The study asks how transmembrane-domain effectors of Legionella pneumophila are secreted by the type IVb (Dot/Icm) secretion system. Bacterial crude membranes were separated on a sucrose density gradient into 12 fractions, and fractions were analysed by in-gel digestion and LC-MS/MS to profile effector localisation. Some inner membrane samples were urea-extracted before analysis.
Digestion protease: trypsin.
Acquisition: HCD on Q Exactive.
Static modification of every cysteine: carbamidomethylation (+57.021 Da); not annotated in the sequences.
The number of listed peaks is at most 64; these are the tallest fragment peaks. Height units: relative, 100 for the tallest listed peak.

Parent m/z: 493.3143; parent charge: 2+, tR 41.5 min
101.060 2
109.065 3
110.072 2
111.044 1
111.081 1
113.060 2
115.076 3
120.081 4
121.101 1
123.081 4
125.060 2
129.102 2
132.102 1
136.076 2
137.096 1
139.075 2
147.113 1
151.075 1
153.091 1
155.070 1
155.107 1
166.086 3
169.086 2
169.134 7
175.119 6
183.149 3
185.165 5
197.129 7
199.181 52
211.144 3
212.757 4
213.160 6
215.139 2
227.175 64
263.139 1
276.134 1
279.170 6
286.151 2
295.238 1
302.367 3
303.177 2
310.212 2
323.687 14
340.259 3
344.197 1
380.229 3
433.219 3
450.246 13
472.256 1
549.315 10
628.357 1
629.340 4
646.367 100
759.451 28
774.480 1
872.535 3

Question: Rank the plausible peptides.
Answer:
#1 LLLPVFQR (very high)

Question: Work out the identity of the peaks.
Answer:
ion	m/z
y1	175.119
y2	303.177
y3	450.246
y4	549.315
y5	646.367
y5++	323.687
y6	759.451
y6++	380.229
y7	872.535
b2	227.175
b3	340.259
y2-NH3	286.151
y3-NH3	433.219
y5-NH3	629.340
a2	199.181
internal-PV-CO	169.134
internal-LP-CO	183.149
internal-PV	197.129
internal-LP	211.144
internal-FQ	276.134
internal-LPV	310.212
internal-PVF	344.197
internal-PVFQ	472.256
F immonium	120.081

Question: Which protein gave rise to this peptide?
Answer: VWA domain-containing protein (JBJ86_04025, A0AAN5PF72), residues 295 to 302 (other genes whose proteins hold it: 4).

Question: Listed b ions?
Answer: b2 and b3.

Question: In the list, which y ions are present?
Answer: y1, y2, y3, y4, y5, y6 and y7.